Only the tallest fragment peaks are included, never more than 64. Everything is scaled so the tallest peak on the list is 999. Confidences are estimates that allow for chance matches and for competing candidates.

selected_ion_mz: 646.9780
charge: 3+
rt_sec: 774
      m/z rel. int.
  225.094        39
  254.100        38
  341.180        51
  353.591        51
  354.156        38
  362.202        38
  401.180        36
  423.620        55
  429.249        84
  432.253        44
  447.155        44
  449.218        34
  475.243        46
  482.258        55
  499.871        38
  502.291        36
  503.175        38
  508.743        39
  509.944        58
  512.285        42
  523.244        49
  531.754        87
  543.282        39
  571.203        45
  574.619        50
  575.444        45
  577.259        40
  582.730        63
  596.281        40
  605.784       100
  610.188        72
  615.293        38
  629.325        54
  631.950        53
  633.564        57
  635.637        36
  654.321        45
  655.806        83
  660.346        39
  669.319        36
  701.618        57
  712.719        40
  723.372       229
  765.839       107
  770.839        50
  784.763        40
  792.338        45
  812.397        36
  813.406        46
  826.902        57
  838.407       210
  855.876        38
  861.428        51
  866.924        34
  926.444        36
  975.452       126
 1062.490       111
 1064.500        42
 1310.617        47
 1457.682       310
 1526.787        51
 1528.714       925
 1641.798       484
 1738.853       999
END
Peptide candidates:
* AEPLAFTFSHDYQGSIR [99%]
Chemical formula: C88H127N23O27; Mass error: -7.7 ppm; Cleavages seen: 10 of 16; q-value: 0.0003; Observed mass: 1937.912 Da; Order taken from the database: A1-E2, T7-F8, Y12-Q13, G14-R17
Peak annotations: 1738.853 y15 | 1528.714 y13 | 1641.798 y14 | 1457.682 y12 | 723.372 y6 | 838.407 y7 | 975.452 y8 | 1062.490 y9 | 531.754 y9 2+ | 429.249 int PLAF | 655.806 y11 2+ | 482.258 b5 | 629.325 b6 | 861.428 y15-NH3 2+ | 523.244 y9-NH3 2+ | 1310.617 y11 | 432.253 y4 | 596.281 y10-H2O 2+ | 543.282 y5-NH3 | 812.397 y14-H2O 2+

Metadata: Digestion protease: trypsin.